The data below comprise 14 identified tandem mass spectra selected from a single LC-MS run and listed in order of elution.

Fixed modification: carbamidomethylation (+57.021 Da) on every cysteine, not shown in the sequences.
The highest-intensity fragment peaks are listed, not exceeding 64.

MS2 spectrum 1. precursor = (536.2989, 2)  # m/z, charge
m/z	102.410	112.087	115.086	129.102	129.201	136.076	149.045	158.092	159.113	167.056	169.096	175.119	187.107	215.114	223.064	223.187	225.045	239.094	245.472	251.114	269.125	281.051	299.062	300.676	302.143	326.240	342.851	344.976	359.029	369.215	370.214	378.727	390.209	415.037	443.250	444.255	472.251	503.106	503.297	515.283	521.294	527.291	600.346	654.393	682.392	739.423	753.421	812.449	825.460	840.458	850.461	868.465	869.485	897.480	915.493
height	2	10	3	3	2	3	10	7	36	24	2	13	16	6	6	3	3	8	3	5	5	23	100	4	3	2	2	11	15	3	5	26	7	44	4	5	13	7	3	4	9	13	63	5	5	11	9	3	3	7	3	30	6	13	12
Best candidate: SVERPIASGR
How sure: 99%
Lower-ranked matches: none in contention
Elemental formula: C44H78N16O15
Bond coverage: 8 of 9
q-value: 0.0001
Taxon: Saccharomyces cerevisiae
Observed mass: 1070.583 Da
Residues the ladder does not order: S1-V2
Fragment ions: 175.119 [y1] | 390.209 [y4] | 503.297 [y5] | 600.346 [y6] | 300.676 [y6^2+] | 378.727 [y7^2+] | 443.250 [y8^2+] | 187.107 [b2] | 472.251 [b4] | 682.392 [b6] | 753.421 [b7] | 840.458 [b8] | 897.480 [b9] | 158.092 [y1-17] | 215.114 [y2-17] | 302.143 [y3-17] | 739.423 [y7-17] | 370.214 [y7-17^2+] | 868.465 [y8-17] | 169.096 [b2-18] | 159.113 [a2] | 444.255 [a4] | 654.393 [a6] | 869.485 [a9] | 527.291 [p-18^2+] | 369.215 [PIAS internal] | 112.087 [imm(R-17)]

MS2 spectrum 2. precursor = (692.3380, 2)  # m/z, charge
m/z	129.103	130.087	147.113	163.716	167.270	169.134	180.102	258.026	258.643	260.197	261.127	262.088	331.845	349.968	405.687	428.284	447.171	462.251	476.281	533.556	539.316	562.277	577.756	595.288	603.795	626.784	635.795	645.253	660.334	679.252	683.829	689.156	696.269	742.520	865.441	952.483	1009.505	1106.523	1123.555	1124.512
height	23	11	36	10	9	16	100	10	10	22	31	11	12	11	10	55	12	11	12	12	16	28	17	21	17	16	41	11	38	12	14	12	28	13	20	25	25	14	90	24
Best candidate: IM(+15.99)NGSGDHQPALK
How sure: 99%
Lower-ranked matches: none in contention
Elemental formula: C57H94N18O20S
Bond coverage: 7 of 12
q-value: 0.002
Taxon: Saccharomyces cerevisiae
Observed mass: 1382.661 Da
Residues the ladder does not order: S5-Q9, P10-A11
Fragment ions: 147.113 [y1] | 260.197 [y2] | 428.284 [y4] | 952.483 [y9] | 1009.505 [y10] | 1123.555 [y11] | 562.277 [y11^2+] | 635.795 [y12^2+] | 261.127 [b2] | 129.103 [y1-18] | 130.087 [y1-17] | 539.316 [y5-17] | 1106.523 [y11-17] | 603.795 [y12-64^2+] | 626.784 [y12-18^2+] | 660.334 [p-64^2+] | 683.829 [p-17^2+]

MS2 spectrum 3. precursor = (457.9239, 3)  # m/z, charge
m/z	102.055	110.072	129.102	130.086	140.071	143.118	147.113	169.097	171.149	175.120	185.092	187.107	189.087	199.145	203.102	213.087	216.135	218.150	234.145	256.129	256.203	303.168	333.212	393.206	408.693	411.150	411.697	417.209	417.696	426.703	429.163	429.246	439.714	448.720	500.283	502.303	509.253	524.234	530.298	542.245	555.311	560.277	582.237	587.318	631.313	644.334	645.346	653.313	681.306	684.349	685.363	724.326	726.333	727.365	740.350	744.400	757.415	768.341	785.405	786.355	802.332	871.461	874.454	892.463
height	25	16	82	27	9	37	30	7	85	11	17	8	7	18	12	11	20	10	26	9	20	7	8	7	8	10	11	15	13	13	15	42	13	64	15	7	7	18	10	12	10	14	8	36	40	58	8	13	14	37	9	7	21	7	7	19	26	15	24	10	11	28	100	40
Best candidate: VVSSKNIGSAPNAK
How sure: 99%
Lower-ranked matches: none in contention
Elemental formula: C58H102N18O20
Bond coverage: 9 of 13
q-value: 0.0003
Taxon: Saccharomyces cerevisiae
Observed mass: 1370.750 Da
Residues the ladder does not order: S3-K5, P11-N12
Fragment ions: 147.113 [y1] | 218.150 [y2] | 429.246 [y4] | 500.283 [y5] | 587.318 [y6] | 644.334 [y7] | 757.415 [y8] | 871.461 [y9] | 199.145 [b2] | 129.102 [y1-18] | 130.086 [y1-17] | 171.149 [a2] | 256.129 [SAP internal] | 303.168 [SSK internal] | 417.209 [SSKN internal]

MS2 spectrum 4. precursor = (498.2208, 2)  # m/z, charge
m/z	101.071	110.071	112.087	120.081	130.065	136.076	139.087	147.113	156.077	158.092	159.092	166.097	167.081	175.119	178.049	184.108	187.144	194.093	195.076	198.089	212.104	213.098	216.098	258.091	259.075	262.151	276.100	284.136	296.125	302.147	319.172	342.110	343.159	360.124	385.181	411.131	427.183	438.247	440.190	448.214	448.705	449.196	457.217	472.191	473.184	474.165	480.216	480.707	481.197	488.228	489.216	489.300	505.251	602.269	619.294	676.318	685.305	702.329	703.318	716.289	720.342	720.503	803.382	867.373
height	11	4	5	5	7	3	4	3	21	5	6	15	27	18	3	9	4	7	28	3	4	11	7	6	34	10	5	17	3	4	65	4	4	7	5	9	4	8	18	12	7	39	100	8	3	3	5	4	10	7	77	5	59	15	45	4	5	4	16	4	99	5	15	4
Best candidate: QM(+15.99)TNWGSR
How sure: 99%
Lower-ranked matches: none in contention
Elemental formula: C40H62N14O14S
Bond coverage: 7 of 7
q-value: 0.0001
Taxon: Saccharomyces cerevisiae
Observed mass: 994.427 Da
Residues the ladder does not order: none
Fragment ions: 175.119 [y1] | 262.151 [y2] | 319.172 [y3] | 505.251 [y4] | 619.294 [y5] | 720.342 [y6] | 867.373 [y7] | 276.100 [b2] | 158.092 [y1-17] | 302.147 [y3-17] | 488.228 [y4-17] | 602.269 [y5-17] | 702.329 [y6-18] | 703.318 [y6-17] | 803.382 [y7-64] | 212.104 [b2-64] | 258.091 [b2-18] | 259.075 [b2-17] | 360.124 [b3-17] | 473.184 [b4-18] | 474.165 [b4-17] | 716.289 [b6-18] | 101.071 [a1] | 489.216 [p-18^2+] | 198.089 [TN-18 internal] | 216.098 [TN internal] | 112.087 [imm(R-17)] | 159.092 [imm(W)]

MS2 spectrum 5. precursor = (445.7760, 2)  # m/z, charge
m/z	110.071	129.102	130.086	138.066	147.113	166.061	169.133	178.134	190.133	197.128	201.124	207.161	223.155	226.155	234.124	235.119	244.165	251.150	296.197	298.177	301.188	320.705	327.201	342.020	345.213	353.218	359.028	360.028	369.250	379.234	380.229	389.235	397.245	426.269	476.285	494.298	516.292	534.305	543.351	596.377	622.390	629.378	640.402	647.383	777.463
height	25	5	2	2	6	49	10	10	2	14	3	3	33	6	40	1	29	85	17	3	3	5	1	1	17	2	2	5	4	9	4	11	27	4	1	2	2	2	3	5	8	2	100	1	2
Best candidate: LHPVVTPK
How sure: 99%
Lower-ranked matches: none in contention
Elemental formula: C42H71N11O10
Bond coverage: 6 of 7
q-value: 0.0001
Taxon: Saccharomyces cerevisiae
Observed mass: 889.537 Da
Residues the ladder does not order: none
Fragment ions: 147.113 [y1] | 244.165 [y2] | 345.213 [y3] | 543.351 [y5] | 640.402 [y6] | 320.705 [y6^2+] | 777.463 [y7] | 389.235 [y7^2+] | 251.150 [b2] | 647.383 [b6] | 129.102 [y1-18] | 130.086 [y1-17] | 226.155 [y2-18] | 327.201 [y3-18] | 426.269 [y4-18] | 622.390 [y6-18] | 380.229 [y7-18^2+] | 629.378 [b6-18] | 223.155 [a2] | 169.133 [PV-28 internal] | 197.128 [PV internal] | 201.124 [VT internal] | 235.119 [HP internal] | 296.197 [PVV internal] | 298.177 [VTP internal] | 397.245 [PVVT internal] | 494.298 [PVVTP internal] | 110.071 [imm(H)]

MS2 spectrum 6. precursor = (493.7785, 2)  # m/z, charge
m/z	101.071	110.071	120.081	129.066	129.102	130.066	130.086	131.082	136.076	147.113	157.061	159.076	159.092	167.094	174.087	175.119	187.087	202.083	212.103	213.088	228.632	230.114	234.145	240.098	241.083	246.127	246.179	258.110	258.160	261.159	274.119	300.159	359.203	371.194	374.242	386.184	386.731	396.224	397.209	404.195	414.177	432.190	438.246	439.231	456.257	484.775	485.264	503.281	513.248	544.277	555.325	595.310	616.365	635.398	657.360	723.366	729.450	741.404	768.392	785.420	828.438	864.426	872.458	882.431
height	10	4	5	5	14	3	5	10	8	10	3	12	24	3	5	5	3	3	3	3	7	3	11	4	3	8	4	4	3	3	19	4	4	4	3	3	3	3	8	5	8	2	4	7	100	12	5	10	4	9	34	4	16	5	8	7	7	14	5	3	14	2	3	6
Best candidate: QEILEQVK
How sure: 99%
Lower-ranked matches: none in contention
Elemental formula: C43H75N11O15
Bond coverage: 6 of 7
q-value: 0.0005
Taxon: Saccharomyces cerevisiae
Observed mass: 985.542 Da
Residues the ladder does not order: Q1-E2
Fragment ions: 147.113 [y1] | 246.179 [y2] | 374.242 [y3] | 503.281 [y4] | 616.365 [y5] | 729.450 [y6] | 258.110 [b2] | 371.194 [b3] | 129.102 [y1-18] | 130.086 [y1-17] | 240.098 [b2-18] | 241.083 [b2-17] | 595.310 [b5-18] | 723.366 [b6-18] | 101.071 [a1] | 230.114 [a2] | 484.775 [p-18^2+] | 485.264 [p-17^2+]
Apparently also in the isolation window: SASWVPPSR, charge 2, m/z 493.76; its peaks: 159.076 [b2] | 175.119 [y1] | 359.203 [y3] | 432.190 [b4] | 456.257 [y4] | 555.325 [y5] | 741.404 [y6] | 828.438 [y7]

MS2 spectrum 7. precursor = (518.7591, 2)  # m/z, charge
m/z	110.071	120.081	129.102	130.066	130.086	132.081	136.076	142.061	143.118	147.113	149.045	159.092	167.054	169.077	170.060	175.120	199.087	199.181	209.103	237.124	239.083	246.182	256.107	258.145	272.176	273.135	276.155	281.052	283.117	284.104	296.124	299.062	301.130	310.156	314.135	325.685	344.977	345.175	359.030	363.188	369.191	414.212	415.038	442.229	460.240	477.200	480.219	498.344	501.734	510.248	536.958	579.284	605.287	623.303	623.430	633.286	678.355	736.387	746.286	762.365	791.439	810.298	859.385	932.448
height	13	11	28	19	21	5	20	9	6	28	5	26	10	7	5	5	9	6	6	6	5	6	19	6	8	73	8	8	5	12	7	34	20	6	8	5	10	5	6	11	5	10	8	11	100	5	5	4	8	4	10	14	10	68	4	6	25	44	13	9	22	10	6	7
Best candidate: NWIYPSEK
How sure: 99%
Lower-ranked matches: none in contention
Elemental formula: C49H69N11O14
Bond coverage: 6 of 7
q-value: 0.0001
Taxon: Saccharomyces cerevisiae
Observed mass: 1035.504 Da
Residues the ladder does not order: N1-W2
Fragment ions: 147.113 [y1] | 276.155 [y2] | 363.188 [y3] | 460.240 [y4] | 623.303 [y5] | 736.387 [y6] | 301.130 [b2] | 414.212 [b3] | 129.102 [y1-18] | 130.086 [y1-17] | 258.145 [y2-18] | 345.175 [y3-18] | 442.229 [y4-18] | 605.287 [y5-18] | 283.117 [b2-18] | 284.104 [b2-17] | 273.135 [a2] | 510.248 [p-17^2+] | 296.124 [PSE-18 internal] | 314.135 [PSE internal] | 477.200 [YPSE internal] | 136.076 [imm(Y)] | 159.092 [imm(W)]

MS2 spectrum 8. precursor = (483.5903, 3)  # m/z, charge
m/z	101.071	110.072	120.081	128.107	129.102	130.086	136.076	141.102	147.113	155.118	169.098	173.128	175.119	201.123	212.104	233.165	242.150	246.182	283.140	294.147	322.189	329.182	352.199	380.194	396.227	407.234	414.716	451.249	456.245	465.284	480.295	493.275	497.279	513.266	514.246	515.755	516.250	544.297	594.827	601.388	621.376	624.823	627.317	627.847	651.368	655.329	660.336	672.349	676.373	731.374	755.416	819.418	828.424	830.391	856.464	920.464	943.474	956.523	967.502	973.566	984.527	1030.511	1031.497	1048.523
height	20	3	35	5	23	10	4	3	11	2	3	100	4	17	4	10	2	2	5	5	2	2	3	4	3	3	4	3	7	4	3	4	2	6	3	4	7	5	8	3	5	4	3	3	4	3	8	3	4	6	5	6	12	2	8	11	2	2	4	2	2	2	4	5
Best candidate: TVSLQTFQHLM(+15.99)K
How sure: 99%
Lower-ranked matches: none in contention
Elemental formula: C64H105N17O19S
Bond coverage: 8 of 11
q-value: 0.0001
Taxon: Saccharomyces cerevisiae
Observed mass: 1447.749 Da
Residues the ladder does not order: T1-V2, S3-L4, Q8-H9
Fragment ions: 147.113 [y1] | 294.147 [y2] | 407.234 [y3] | 672.349 [y5] | 819.418 [y6] | 920.464 [y7] | 1048.523 [y8] | 624.823 [y10^2+] | 201.123 [b2] | 129.102 [y1-18] | 130.086 [y1-17] | 480.295 [y4-64] | 655.329 [y5-17] | 755.416 [y6-64] | 856.464 [y7-64] | 984.527 [y8-64] | 1030.511 [y8-18] | 1031.497 [y8-17] | 515.755 [y8-18^2+] | 516.250 [y8-17^2+] | 173.128 [a2] | 242.150 [LQ internal] | 329.182 [SLQ internal] | 101.071 [imm(Q)] | 110.072 [imm(H)] | 120.081 [imm(F)]

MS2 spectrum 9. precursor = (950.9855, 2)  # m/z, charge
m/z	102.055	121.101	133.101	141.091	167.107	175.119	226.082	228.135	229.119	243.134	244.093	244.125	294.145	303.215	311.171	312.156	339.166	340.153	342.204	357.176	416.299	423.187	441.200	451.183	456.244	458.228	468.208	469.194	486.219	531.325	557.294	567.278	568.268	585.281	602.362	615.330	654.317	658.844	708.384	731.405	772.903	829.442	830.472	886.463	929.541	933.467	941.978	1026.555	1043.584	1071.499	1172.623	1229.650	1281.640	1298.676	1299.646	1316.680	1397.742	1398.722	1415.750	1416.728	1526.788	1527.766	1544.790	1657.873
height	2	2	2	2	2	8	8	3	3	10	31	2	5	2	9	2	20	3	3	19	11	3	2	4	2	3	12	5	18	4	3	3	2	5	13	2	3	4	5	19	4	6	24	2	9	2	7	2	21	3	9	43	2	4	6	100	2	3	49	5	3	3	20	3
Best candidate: ENLEVSGENVVEADLKR
How sure: 99%
Lower-ranked matches: none in contention
Elemental formula: C79H133N23O31
Bond coverage: 16 of 16
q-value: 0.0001
Taxon: Saccharomyces cerevisiae
Observed mass: 1899.956 Da
Residues the ladder does not order: none
Fragment ions: 175.119 [y1] | 303.215 [y2] | 416.299 [y3] | 531.325 [y4] | 602.362 [y5] | 731.405 [y6] | 830.472 [y7] | 929.541 [y8] | 1043.584 [y9] | 1172.623 [y10] | 1229.650 [y11] | 615.330 [y11^2+] | 1316.680 [y12] | 658.844 [y12^2+] | 1415.750 [y13] | 708.384 [y13^2+] | 1544.790 [y14] | 772.903 [y14^2+] | 1657.873 [y15] | 829.442 [y15^2+] | 886.463 [y16^2+] | 244.093 [b2] | 357.176 [b3] | 486.219 [b4] | 1071.499 [b10] | 1026.555 [y9-17] | 1298.676 [y12-18] | 1299.646 [y12-17] | 1397.742 [y13-18] | 1398.722 [y13-17] | 1526.788 [y14-18] | 1527.766 [y14-17] | 226.082 [b2-18] | 339.166 [b3-18] | 340.153 [b3-17] | 468.208 [b4-18] | 469.194 [b4-17] | 567.278 [b5-18] | 102.055 [a1] | 458.228 [a4] | 941.978 [p-18^2+] | 228.135 [NL internal] | 229.119 [EV internal] | 243.134 [LE internal] | 342.204 [LEV internal] | 456.244 [NLEV internal]

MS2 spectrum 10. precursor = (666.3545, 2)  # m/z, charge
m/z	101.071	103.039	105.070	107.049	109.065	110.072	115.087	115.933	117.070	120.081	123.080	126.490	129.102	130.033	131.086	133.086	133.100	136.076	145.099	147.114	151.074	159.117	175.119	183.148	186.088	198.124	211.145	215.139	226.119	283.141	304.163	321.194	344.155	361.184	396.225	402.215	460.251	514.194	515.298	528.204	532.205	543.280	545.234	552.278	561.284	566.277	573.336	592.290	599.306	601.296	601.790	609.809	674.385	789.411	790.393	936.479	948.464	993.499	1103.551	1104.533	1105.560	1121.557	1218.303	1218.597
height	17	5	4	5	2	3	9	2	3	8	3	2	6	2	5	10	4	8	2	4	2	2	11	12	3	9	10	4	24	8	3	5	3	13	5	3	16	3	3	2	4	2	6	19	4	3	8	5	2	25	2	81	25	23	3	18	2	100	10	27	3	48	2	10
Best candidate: LPQGFDTIVGER
How sure: 99%
Lower-ranked matches: none in contention
Elemental formula: C59H94N16O19
Bond coverage: 11 of 11
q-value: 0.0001
Taxon: Saccharomyces cerevisiae
Observed mass: 1330.694 Da
Residues the ladder does not order: none
Fragment ions: 175.119 [y1] | 304.163 [y2] | 361.184 [y3] | 460.251 [y4] | 573.336 [y5] | 674.385 [y6] | 789.411 [y7] | 936.479 [y8] | 993.499 [y9] | 1121.557 [y10] | 561.284 [y10^2+] | 609.809 [y11^2+] | 211.145 [b2] | 396.225 [b4] | 344.155 [y3-17] | 1103.551 [y10-18] | 1104.533 [y10-17] | 552.278 [y10-18^2+] | 601.296 [y11-17^2+] | 321.194 [b3-18] | 183.148 [a2] | 186.088 [QG internal] | 198.124 [PQ-28 internal] | 215.139 [TI internal] | 226.119 [PQ internal] | 283.141 [PQG internal] | 545.234 [PQGFD internal] | 101.071 [imm(Q)] | 120.081 [imm(F)]

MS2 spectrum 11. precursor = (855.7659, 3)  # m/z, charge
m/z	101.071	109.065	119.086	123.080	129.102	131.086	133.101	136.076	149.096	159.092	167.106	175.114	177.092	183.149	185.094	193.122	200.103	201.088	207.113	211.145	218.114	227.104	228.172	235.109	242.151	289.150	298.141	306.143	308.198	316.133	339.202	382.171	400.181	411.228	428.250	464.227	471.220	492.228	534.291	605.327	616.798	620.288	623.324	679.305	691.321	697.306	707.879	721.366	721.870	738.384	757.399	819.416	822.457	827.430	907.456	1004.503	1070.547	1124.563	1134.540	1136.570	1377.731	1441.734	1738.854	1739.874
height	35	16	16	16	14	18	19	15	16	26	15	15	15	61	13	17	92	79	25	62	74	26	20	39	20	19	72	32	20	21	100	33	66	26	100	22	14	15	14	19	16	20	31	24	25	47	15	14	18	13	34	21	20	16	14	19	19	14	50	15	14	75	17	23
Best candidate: YAAWQAKPM(+15.99)APPLPEAPSSQPLQA
How sure: 90%
Lower-ranked matches: none in contention
Elemental formula: C117H177N29O34S
Bond coverage: 11 of 23
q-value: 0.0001
Taxon: Saccharomyces cerevisiae
Observed mass: 2564.276 Da
Residues the ladder does not order: Y1-A2, P8-A10, P11-L13, P14-A16, P17-Q20, P21-L22, Q23-A24
Fragment ions: 218.114 [y2] | 428.250 [y4] | 827.430 [y8] | 1124.563 [y11] | 235.109 [b2] | 306.143 [b3] | 492.228 [b4] | 620.288 [b5] | 691.321 [b6] | 819.416 [b7] | 1134.540 [b10] | 1441.734 [b13] | 721.366 [b13^2+] | 1738.854 [b16] | 200.103 [y2-18] | 201.088 [y2-17] | 411.228 [y4-17] | 1070.547 [b10-64] | 1377.731 [b13-64] | 207.113 [a2] | 464.227 [a4] | 298.141 [PEA internal] | 308.198 [PPL internal] | 316.133 [PM(+15.99)A internal] | 339.202 [QPL internal] | 400.181 [PSSQ internal] | 534.291 [PPLPE internal] | 605.327 [PPLPEA internal] | 623.324 [PM(+15.99)APPL internal] | 101.071 [imm(Q)] | 136.076 [imm(Y)] | 159.092 [imm(W)] | 721.870 [b13^2+ isotope]

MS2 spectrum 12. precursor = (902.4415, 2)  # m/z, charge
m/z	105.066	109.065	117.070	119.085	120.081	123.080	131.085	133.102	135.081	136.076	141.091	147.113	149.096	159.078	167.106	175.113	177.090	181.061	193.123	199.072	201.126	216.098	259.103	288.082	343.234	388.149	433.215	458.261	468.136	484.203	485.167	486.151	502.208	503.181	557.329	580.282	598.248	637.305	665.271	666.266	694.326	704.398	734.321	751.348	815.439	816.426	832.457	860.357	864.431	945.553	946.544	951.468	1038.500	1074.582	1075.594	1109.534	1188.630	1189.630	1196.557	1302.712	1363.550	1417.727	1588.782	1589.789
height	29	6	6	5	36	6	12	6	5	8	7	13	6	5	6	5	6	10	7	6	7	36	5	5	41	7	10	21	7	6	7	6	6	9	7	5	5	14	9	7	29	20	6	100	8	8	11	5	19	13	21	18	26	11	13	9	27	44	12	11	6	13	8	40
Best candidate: SQGDDINELQFVDPVK
How sure: 99%
Lower-ranked matches: none in contention
Elemental formula: C78H122N20O29
Bond coverage: 10 of 15
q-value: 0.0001
Taxon: Saccharomyces cerevisiae
Observed mass: 1802.868 Da
Residues the ladder does not order: S1-Q2, G3-D4, D5-I6, E8-L9, P14-V15
Fragment ions: 147.113 [y1] | 343.234 [y3] | 458.261 [y4] | 557.329 [y5] | 704.398 [y6] | 832.457 [y7] | 1074.582 [y9] | 1188.630 [y10] | 1588.782 [y14] | 216.098 [b2] | 388.149 [b4] | 815.439 [y7-17] | 199.072 [b2-17] | 485.167 [b5-18] | 486.151 [b5-17] | 598.248 [b6-18] | 288.082 [GDD internal] | 120.081 [imm(F)] | 1075.594 [y9 isotope]
Apparently also in the isolation window: GGGGSFGYSYGGGSGGGFSASSLGGGFGGGSR, charge 3, m/z 902.39; its peaks: 433.215 [y5] | 580.282 [y6] | 637.305 [y7] | 694.326 [y8] | 751.348 [y9] | 864.431 [y10] | 951.468 [y11] | 1038.500 [y12] | 1109.534 [y13]

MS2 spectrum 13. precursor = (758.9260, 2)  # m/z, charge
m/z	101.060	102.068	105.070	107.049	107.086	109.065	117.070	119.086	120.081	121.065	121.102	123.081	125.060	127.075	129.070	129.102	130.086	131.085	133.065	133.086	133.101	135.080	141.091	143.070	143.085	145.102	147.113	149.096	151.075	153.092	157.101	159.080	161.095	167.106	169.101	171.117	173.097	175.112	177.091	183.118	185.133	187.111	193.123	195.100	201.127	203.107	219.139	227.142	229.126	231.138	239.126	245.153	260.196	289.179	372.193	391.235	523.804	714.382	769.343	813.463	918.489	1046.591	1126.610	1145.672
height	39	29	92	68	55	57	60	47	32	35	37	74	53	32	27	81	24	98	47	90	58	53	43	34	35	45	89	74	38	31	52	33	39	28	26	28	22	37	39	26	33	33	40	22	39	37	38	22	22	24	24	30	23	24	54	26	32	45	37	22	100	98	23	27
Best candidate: (-17.03)-QFLVKDVLEAMIK
How sure: 99%
Lower-ranked matches: none in contention
Elemental formula: C71H117N15O19S
Bond coverage: 8 of 12
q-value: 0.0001
Taxon: Saccharomyces cerevisiae
Observed mass: 1515.837 Da
Residues the ladder does not order: Q1-L3, L8-A10
Fragment ions: 147.113 [y1] | 260.196 [y2] | 391.235 [y3] | 918.489 [y8] | 1046.591 [y9] | 523.804 [y9^2+] | 1145.672 [y10] | 372.193 [b3] | 714.382 [b6] | 813.463 [b7] | 1126.610 [b10] | 129.102 [y1-18] | 130.086 [y1-17] | 120.081 [imm(F)]

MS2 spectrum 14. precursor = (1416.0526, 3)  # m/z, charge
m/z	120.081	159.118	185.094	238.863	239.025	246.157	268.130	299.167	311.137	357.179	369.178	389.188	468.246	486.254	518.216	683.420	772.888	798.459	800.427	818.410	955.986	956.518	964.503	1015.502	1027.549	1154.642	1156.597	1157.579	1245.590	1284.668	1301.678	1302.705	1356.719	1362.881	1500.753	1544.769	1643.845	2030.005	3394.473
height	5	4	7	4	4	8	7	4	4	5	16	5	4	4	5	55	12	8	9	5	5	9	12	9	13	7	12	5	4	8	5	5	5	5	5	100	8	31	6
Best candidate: IVLNENPLNFFAQVEQAAFAPSTTVPYQEASADPVLQAR
How sure: 90%
Lower-ranked matches: none in contention
Elemental formula: C192H293N49O60
Bond coverage: 12 of 38
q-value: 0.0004
Taxon: Saccharomyces cerevisiae
Observed mass: 4245.136 Da
Residues the ladder does not order: I1-F10, A12-A20, P21-T24, P26-Y27, S31-A32, P34-Q37, A38-R39
Fragment ions: 246.157 [y2] | 683.420 [y6] | 798.459 [y7] | 956.518 [y9] | 1027.549 [y10] | 1156.597 [y11] | 1284.668 [y12] | 1544.769 [y14] | 772.888 [y14^2+] | 1643.845 [y15] | 2030.005 [y19] | 1015.502 [y19^2+] | 1154.642 [b10] | 1301.678 [b11] | 185.094 [PS internal] | 357.179 [LNE internal] | 486.254 [PSTTV internal] | 120.081 [imm(F)]

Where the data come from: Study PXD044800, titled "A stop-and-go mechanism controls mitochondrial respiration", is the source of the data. The sample was obtained from Saccharomyces cerevisiae. The study asks how assembly of respiratory complex IV and ATP synthase (complex V) is coordinated in yeast mitochondria, identifying the protein Mra1 as a brake on complex IV assembly. Mitochondria from wild-type and knockout yeast were analysed by complexome profiling (blue-native gel slices) and by differential label-free proteomics of triplicate mitochondrial preparations. Sample conditions: material: mitochondria. The digest was prepared with trypsin. Run on Orbitrap Exploris 480.